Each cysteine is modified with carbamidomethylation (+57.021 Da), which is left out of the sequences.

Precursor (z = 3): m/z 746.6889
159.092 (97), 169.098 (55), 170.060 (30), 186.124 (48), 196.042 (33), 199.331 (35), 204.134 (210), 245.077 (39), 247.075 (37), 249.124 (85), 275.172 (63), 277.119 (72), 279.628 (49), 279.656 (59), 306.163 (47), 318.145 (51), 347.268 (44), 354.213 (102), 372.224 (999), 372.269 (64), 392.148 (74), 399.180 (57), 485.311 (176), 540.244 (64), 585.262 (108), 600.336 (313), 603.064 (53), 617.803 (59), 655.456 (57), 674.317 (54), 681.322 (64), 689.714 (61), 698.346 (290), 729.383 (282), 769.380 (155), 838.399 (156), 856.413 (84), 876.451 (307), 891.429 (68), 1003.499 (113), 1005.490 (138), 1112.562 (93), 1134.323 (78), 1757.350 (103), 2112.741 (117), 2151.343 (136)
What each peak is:
y2 204.134
y3 275.172
y4 372.224
y5 485.311
y6 600.336
y7 729.383
y8 876.451
y9 1005.490
b4 585.262
b5 698.346
b6 769.380
b7 856.413
y2-H2O 186.124
y4-H2O 354.213
b5-NH3 681.322
b7-H2O 838.399
a2 306.163
int PA 169.098
int ED 245.077
int FT 249.124
int EF 277.119
int FED 392.148
int FNH 399.180
imm. W 159.092
Sequence: WFNHIASFTEEFEDLPAGK
Confidence: almost certain, 99%
Mods: none
Calculated mass: 2237.0429 Da
Matched intensity: 73%
Backbone bonds with an ion: 12 of 18
Order not fixed by the main ion series: W1-H4, F8-E10, G18-K19

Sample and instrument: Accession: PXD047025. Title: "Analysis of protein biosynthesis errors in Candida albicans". In terms of species, the sample is from Candida albicans. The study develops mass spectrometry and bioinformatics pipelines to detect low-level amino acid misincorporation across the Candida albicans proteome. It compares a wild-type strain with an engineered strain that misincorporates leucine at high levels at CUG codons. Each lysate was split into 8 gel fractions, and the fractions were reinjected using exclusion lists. Experimental condition: strain: T0; genotype: wild type; material: cells; medium: YPD; time: exponential phase (OD 1.0-1.5). The digest was prepared with trypsin. Spectrometer: Q Exactive.